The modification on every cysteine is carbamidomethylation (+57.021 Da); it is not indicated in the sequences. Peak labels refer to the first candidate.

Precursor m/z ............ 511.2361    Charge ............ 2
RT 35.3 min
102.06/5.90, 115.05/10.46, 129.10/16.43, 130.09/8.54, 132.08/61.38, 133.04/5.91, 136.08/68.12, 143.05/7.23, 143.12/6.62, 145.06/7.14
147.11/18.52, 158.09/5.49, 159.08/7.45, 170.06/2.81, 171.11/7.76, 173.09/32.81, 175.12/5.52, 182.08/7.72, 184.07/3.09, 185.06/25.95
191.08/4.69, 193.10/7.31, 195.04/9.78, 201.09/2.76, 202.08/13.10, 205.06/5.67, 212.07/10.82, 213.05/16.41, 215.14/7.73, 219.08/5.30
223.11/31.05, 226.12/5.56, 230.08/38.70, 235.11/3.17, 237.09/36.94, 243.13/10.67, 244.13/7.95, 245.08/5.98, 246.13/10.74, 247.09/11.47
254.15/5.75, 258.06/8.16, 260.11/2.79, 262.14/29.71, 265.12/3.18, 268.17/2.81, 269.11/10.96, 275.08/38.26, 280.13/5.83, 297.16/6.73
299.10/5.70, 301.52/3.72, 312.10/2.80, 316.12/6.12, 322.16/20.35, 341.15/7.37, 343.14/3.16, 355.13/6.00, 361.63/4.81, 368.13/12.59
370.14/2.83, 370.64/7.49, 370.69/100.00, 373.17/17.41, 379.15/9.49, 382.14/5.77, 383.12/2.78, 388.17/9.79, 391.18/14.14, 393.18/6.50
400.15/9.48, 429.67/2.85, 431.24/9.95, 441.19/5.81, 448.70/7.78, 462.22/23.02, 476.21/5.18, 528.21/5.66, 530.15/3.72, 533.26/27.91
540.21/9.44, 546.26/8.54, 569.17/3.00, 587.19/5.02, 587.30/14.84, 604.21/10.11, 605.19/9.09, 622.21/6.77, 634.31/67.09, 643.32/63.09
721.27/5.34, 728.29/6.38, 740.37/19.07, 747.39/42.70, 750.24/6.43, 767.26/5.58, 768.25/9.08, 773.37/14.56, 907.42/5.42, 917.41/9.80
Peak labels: y6 = 634.31; y7 = 747.39; b2 = 275.08; y2 = 262.14; y5 = 533.26; y4 = 462.22; y1 = 147.11; y3-H2O = 373.17; y1-H2O = 129.10; y3 = 391.18; a2 = 247.09; b3 = 388.17; y1-NH3 = 130.09; b2-NH3 = 258.06; y2-H2O = 244.13; internal AED = 316.12; immonium C(cam) = 133.04; immonium E = 102.06; y8 = 907.42
Top hit: NCLTAAEDK
Certainty: 0.99
Molecular formula: C40H68N12O17S
Precursor mass error: +3.0 ppm
Cleavages seen: 8 of 8
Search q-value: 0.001
Protein: Core histone macro-H2A (MACROH2A2, E1BR08)
Protein's organism: Gallus gallus
Measured neutral mass: 1020.458 Da
Order not fixed by the main ion series: none

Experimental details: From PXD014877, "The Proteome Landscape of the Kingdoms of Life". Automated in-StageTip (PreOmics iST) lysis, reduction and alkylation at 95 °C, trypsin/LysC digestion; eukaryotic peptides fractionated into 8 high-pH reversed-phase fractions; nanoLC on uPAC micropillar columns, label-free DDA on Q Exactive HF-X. Recorded for this sample: organism: Gallus gallus; fraction: high-pH fraction 7. Cleavage enzyme: trypsin. For these spectra the fragmentation method was HCD.